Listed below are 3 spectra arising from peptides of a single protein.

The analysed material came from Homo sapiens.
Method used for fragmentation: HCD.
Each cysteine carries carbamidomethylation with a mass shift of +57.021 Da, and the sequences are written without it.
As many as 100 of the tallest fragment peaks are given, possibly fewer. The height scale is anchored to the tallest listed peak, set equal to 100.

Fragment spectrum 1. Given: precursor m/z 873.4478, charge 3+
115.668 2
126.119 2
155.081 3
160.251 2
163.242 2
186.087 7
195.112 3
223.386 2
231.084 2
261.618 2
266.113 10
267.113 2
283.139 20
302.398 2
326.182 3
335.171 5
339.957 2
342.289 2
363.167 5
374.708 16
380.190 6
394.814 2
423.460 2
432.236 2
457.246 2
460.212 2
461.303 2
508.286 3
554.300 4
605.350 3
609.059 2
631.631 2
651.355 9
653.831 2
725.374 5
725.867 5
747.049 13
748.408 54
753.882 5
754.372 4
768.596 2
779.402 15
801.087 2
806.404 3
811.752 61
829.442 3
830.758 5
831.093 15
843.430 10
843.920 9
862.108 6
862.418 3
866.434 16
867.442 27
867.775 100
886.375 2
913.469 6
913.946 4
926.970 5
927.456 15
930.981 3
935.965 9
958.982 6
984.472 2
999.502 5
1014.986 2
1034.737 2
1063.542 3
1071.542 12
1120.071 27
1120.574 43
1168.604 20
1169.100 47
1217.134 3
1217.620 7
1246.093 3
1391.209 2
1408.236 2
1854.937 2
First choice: QGPPPPQGKPQGPPQQGGHPPPPQGR
Match confidence: 99%
Runners-up: none close
Fragment assignments:
mz,ion
867.775,p-17^3+
811.752,y24^3+
748.408,y7
1169.100,y23^2+ M+1
1120.574,y22^2+ M+1
867.442,b18^2+
1120.071,y22^2+
1168.604,y23^2+
283.139,b3
374.708,y7^2+
866.434,y17^2+
927.456,b19-17^2+
779.402,y23^3+
1071.542,y21^2+
266.113,b3-17
651.355,y6
935.965,b19^2+
186.087,b2
958.982,y19^2+
380.190,b4
926.970,b19-18^2+
753.882,y15^2+
363.167,b4-17
830.758,y25^3+
725.374,y14^2+
999.502,y10
554.300,y5
195.112,internal PP
508.286,internal PPQGK
155.081,internal GP
326.182,y6^2+
1217.134,y24^2+
457.246,y4
460.212,b5-17

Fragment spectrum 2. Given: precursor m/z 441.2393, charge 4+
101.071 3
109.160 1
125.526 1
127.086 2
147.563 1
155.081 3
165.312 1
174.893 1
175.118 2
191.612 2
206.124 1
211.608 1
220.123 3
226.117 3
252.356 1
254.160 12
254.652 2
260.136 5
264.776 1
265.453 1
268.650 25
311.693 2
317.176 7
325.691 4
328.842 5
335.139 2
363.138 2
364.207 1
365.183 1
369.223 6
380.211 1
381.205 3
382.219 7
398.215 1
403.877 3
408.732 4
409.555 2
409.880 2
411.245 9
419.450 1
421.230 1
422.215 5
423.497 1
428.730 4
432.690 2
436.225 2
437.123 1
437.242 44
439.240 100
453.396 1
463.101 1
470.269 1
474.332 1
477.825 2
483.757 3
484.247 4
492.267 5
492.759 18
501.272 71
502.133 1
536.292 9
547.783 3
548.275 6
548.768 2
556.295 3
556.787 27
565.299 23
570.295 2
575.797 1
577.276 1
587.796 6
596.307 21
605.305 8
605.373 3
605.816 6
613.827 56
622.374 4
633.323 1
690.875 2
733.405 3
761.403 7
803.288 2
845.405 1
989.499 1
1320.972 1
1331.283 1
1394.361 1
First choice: RPQGPPQQGGHPRPPR
Match confidence: 99%
Runners-up: none close
Fragment assignments:
mz,ion
439.240,b4
501.272,y9^2+
613.827,y11^2+
437.242,y8^2+
556.787,y10-17^2+
268.650,b5^2+
565.299,y10^2+
492.759,y9-17^2+
254.160,b2
411.245,a4
536.292,b5
605.305,internal PQGPPQ
317.176,b6^2+
761.403,b7
382.219,b3
369.223,y3
422.215,b4-17
260.136,b5-17^2+
428.730,y8-17^2+
622.374,y5
408.732,y7^2+
220.123,b4^2+
226.117,internal PQ
155.081,internal GP
101.071,Q immonium
381.205,b7^2+
733.405,a7
254.652,y4-17^2+
175.118,y1
191.612,b3^2+
436.225,b8-18^2+
127.086,internal GP-28
409.555,y11^3+
311.693,y5^2+
364.207,b3-18
211.608,b4-17^2+
421.230,b4-18

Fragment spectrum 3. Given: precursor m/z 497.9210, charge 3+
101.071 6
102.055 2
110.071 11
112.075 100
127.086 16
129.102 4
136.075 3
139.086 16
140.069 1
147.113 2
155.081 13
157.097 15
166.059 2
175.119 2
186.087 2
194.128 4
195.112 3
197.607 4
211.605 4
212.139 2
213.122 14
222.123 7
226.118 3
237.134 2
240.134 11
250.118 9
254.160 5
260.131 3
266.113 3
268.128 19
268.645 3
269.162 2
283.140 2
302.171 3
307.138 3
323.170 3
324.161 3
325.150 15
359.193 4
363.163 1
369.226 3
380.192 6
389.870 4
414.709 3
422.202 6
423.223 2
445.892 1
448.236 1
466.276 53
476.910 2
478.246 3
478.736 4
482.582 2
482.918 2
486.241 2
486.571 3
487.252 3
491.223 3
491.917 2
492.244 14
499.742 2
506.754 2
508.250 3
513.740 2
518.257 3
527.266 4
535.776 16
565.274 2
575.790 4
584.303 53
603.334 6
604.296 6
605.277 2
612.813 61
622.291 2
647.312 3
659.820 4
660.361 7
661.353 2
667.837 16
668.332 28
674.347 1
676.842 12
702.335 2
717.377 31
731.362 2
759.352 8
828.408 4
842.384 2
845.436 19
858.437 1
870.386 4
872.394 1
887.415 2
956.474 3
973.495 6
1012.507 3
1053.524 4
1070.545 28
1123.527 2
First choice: (+42.01)-PQGPPQQGGHPRPP
Match confidence: 99%
Runners-up: none close
Fragment assignments:
mz,ion
112.075,a1
612.813,y12^2+
466.276,y4
584.303,y11^2+
717.377,y7
668.332,y13-17^2+
1070.545,y10
845.436,y8
268.128,b2
127.086,internal GP-28
535.776,y10^2+
325.150,b3
213.122,y2
492.244,p-17^3+
155.081,internal GP
676.842,y13^2+
240.134,a2
110.071,H immonium
250.118,b2-18
660.361,y6
422.202,b4
604.296,y12-17^2+
973.495,y9
380.192,internal QGPP
603.334,y5
101.071,Q immonium
254.160,internal PR
828.408,y8-17
389.870,y11^3+
1053.524,y10-17
478.736,y9-17^2+
575.790,y11-17^2+
359.193,y7^2+
527.266,y10-17^2+
508.250,internal PPQQG
226.118,internal PQ
323.170,internal PPQ
369.226,y3
414.709,y8-17^2+
195.112,y2-18
487.252,y9^2+
302.171,y5^2+
647.312,b6
307.138,b3-18
956.474,y9-17
491.917,p-18^3+
283.140,internal QGP
605.277,internal PQQGGH
186.087,internal QG
565.274,internal PPQQGG
423.223,y8^2+
1123.527,b11
513.740,b10^2+
140.069,b1
872.394,b9-17

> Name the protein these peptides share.
Salivary acidic proline-rich phosphoprotein 1/2 (PRH1, P02810).

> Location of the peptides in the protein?
QGPPPPQGKPQGPPQQGGHPPPPQGR (82-107), RPQGPPQQGGHPRPPR (107-122), PQGPPQQGGHPRPP (108-121).

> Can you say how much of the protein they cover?
Of 166 residues, they cover 41 (25%).